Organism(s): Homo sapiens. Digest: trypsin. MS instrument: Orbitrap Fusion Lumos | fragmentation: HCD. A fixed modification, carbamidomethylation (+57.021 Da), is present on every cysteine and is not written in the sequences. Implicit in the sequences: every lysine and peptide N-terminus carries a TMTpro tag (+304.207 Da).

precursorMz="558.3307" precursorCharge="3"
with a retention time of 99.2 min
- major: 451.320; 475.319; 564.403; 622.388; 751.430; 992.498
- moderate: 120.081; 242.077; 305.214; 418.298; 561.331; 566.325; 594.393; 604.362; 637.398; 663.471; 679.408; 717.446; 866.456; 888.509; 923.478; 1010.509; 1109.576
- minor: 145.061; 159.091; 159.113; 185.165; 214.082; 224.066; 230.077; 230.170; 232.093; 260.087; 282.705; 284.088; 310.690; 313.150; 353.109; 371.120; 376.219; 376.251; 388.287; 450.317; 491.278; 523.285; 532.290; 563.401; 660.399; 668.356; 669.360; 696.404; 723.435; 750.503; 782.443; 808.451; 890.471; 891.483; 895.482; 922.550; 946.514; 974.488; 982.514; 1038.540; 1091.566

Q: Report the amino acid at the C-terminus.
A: Lysine, symbol K.

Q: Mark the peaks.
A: y1 = 451.320, y2 = 564.403, y2^2 = 282.705, y3 = 663.471, y4 = 750.503, y6 = 922.550, b1 = 418.298, b2 = 475.319, b3 = 622.388, b4 = 751.430, b5 = 866.456, b6 = 923.478, b7 = 1010.509, b8 = 1109.576, b7-18 = 992.498, b8-18 = 1091.566, a3 = 594.393, a4 = 723.435, a6 = 895.482, a7 = 982.514, GS internal = 145.061, DGS-18 internal = 242.077, DGS internal = 260.087, imm(F) = 120.081, cleaved tag = 305.214

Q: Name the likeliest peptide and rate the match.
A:
1) LGFEDGSVLK (0.99)

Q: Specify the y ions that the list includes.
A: y1, y2, y3, y4 and y6.

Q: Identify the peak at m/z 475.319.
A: For m/z 475.319, the assignment is b2: the first 2 residues (LG), charge 1+.

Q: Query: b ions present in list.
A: b1, b2, b3, b4, b5, b6, b7 and b8.